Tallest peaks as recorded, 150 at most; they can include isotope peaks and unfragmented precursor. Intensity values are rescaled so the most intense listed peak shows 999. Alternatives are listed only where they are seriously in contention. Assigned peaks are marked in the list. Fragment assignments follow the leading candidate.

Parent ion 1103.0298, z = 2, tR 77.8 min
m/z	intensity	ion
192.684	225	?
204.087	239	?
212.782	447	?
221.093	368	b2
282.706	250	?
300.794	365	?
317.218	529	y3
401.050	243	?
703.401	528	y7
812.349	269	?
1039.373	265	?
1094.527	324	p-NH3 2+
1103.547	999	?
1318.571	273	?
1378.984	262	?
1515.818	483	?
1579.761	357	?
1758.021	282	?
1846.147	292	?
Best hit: GYGYGQGAGTLSM(+15.99)DKGESLGIK (confidence 60%)
Observed mass: 2204.045 Da

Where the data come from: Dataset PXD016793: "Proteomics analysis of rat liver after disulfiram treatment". The sample material stems from Rattus norvegicus. Peptides were produced with trypsin as the protease. The instrument was Q Exactive, and the fragmentation method was HCD.